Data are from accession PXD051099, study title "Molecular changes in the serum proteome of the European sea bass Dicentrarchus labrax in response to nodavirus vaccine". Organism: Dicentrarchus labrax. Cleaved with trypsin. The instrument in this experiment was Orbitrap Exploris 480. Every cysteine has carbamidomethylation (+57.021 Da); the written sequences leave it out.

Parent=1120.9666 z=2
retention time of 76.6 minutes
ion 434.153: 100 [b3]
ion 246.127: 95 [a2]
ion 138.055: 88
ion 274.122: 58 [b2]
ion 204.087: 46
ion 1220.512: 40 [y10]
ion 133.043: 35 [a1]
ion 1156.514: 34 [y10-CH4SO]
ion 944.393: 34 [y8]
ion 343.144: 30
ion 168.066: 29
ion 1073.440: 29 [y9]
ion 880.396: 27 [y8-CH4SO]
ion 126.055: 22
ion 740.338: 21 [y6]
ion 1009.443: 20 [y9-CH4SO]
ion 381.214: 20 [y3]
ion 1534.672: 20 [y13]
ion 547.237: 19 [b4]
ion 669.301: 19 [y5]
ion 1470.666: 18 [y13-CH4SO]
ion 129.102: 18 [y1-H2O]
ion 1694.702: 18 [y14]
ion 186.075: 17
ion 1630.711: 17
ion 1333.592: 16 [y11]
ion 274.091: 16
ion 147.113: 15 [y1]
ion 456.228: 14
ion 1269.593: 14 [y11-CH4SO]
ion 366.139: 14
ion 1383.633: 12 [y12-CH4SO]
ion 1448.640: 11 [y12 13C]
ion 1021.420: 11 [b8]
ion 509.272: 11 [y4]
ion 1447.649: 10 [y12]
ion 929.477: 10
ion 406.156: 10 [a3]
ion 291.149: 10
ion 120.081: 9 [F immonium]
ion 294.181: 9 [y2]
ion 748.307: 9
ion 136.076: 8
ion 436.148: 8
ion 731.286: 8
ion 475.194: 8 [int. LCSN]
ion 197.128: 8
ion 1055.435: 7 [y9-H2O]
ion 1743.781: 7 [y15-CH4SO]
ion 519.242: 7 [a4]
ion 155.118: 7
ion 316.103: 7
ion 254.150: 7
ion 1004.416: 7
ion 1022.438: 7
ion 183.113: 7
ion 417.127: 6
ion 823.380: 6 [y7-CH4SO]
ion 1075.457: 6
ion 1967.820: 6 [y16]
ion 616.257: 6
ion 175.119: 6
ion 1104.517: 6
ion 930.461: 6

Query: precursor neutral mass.
Neutral mass: 2239.919 Da; formula: (m/z − 1.00728) × 2.

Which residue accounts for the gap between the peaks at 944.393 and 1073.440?
The step is 129.047; glutamate (E) has residue mass 129.043 and matches it.

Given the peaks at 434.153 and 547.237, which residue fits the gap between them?
Observed 113.084, residue mass 113.084, matched to leucine or isoleucine (L/I).

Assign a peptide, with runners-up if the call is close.
CICLCSNLFEGM(ox)ACQSFK
Assignment confidence: very strong, 99%